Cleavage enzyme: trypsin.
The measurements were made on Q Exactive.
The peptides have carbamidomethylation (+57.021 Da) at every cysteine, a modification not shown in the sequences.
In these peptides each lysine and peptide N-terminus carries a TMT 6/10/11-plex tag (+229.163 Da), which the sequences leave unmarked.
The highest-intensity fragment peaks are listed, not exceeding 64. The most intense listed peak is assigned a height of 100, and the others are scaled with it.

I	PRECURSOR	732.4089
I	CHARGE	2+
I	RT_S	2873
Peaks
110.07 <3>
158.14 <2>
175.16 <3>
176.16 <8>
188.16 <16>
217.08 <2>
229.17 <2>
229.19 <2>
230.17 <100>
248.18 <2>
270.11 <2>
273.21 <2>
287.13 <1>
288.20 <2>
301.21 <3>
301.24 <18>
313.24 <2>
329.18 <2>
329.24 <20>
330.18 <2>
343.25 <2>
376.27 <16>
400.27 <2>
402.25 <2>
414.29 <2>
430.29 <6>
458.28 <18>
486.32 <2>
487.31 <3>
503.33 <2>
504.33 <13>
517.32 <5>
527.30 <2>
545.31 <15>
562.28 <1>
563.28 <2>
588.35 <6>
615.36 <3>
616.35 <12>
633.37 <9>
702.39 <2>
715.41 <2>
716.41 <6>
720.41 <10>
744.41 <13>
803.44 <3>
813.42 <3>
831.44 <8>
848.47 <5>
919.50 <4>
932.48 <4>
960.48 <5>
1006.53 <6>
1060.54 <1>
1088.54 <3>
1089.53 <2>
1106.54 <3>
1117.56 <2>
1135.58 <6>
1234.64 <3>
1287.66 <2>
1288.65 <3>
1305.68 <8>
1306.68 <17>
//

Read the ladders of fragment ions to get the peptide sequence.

The precursor ion (m/z 732.4089, charge 2+) has a neutral mass of 1462.803 Da.

The y ladder begins at 19.018 (water plus a proton) and is read from the C-terminus:
y1 376.27: +357.25 = K(+229.16)
y2 504.33: +128.06 = Q
y3 633.37: +129.04 = E
y4 720.41: +87.04 = S
y5 848.47: +128.06 = Q
y6 919.50: +71.03 = A
y7 1006.53: +87.03 = S
y8 1135.58: +129.05 = E
Whole peptide (MH+) minus the last y ion: 328.23 = V with the terminal +229.16

b ladder from the N-terminus, baseline proton = 1.007:
b1 329.24: +328.23 = V with the terminal +229.16
b2 458.28: +129.04 = E
b3 545.31: +87.03 = S
b4 616.35: +71.04 = A
b5 744.41: +128.06 = Q
b6 831.44: +87.03 = S
b7 960.48: +129.04 = E
b8 1088.54: +128.06 = Q
From the last b ion to the whole peptide (MH+, less water): 357.26 = K(+229.16)

Calculated mass 1462.803 Da; matched peptide VESAQSEQK.

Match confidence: very high
Fragment annotation:
ion	m/z
int. ES	217.08
tag ion	230.17
int. SAQ	287.13
a1	301.24
b1	329.24
y1	376.27
a2	430.29
b2	458.28
y2-H2O	486.32
y2-NH3	487.31
y2	504.33
a3	517.32
b3-H2O	527.30
b3	545.31
a4	588.35
y3-H2O	615.36
b4	616.35
y3	633.37
y4-H2O	702.39
a5	716.41
y4	720.41
b5	744.41
a6	803.44
b6-H2O	813.42
b6	831.44
y5	848.47
y6	919.50
a7	932.48
b7	960.48
y7	1006.53
b8	1088.54
y8-H2O	1117.56
y8	1135.58